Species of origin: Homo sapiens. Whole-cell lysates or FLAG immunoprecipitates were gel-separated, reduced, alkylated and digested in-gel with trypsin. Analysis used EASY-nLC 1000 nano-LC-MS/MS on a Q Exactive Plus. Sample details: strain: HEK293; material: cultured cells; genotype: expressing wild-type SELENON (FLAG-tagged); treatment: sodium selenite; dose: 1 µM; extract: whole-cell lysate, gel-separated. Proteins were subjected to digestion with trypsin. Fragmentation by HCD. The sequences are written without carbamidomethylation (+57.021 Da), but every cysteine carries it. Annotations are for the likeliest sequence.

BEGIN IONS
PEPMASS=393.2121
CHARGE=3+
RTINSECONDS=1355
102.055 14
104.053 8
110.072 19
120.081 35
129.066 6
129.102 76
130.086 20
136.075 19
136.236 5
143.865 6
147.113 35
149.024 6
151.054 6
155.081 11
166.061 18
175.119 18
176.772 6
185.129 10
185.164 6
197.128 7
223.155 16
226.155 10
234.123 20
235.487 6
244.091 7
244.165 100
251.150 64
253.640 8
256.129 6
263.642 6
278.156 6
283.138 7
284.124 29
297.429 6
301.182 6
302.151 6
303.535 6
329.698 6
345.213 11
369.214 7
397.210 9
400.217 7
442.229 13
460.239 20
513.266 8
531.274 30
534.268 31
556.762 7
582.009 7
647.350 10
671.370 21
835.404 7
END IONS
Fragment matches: 147.113 (y1 +K), 244.165 (y2 +P), 345.213 (y3 +T), 460.239 (y4 +D), 531.274 (y5 +A), 251.150 (b2 +LH), 534.268 (b5 +PGE), 647.350 (b6 +L), 129.102 (y1-H2O), 130.086 (y1-NH3), 226.155 (y2-H2O), 442.229 (y4-H2O), 513.266 (y5-H2O), 223.155 (a2), 155.081 (internal PG), 185.129 (internal LA), 284.124 (internal PGE), 397.210 (internal PGEL), 102.055 (imm. E), 110.072 (imm. H)
Leading candidate: LHPGELADTPK (99%)
Formula: C52H84N14O17 | Calculated mass: 1176.6139 Da | Backbone bonds with an ion: 7 of 10 | Source protein: Metal-response element-binding transcription factor 2 (MTF2, Q9Y483) | Protein positions: 303-313 | Measured neutral mass: 1176.614 Da | Residues the ladder does not order: L1-H2, P3-E5